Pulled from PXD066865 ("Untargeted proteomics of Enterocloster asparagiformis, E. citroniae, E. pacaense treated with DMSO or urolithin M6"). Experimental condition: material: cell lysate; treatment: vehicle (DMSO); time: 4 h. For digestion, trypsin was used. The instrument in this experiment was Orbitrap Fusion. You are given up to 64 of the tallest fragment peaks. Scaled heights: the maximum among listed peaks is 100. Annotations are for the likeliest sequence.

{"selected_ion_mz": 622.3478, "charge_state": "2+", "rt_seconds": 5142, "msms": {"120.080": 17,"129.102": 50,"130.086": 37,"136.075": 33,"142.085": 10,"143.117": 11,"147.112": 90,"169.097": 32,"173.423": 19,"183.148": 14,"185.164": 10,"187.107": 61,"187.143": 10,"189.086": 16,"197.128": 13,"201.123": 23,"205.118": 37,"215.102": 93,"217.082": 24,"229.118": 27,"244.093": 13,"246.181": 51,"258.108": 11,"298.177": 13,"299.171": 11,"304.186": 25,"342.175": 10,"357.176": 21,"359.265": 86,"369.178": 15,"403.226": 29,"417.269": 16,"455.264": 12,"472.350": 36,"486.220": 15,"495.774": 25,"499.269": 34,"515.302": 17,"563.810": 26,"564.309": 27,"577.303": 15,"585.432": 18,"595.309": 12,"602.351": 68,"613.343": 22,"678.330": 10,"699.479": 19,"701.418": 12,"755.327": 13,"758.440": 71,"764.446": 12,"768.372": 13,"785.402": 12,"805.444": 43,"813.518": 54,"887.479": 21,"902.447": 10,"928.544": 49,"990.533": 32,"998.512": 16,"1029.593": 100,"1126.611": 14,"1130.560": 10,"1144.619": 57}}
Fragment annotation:
- y1, 147.112
- y2, 246.181
- y3, 359.265
- y4, 472.350
- y5, 585.432
- y6, 699.479
- y7, 813.518
- y8, 928.544
- y9, 1029.593
- y9²⁺, 515.302
- y10, 1144.619
- b2, 215.102
- b9, 998.512
- y1-H2O, 129.102
- y1-NH3, 130.086
- y10-H2O, 1126.611
- y10-H2O²⁺, 563.810
- a2, 187.107
- precursor-H2O²⁺, 613.343
- internal DT-CO, 189.086
- internal DT, 217.082
- internal NNL, 342.175
- y10-H2O²⁺ M+1, 564.309
Best hit: VDTDNNLILVK 99%
Modifications: none
Elemental formula: C54H94N14O19
Calculated mass: 1242.6820 Da
Share of listed intensity explained: 53%
Bonds covered: 10 of 10
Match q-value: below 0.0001
Neutral mass: 1242.681 Da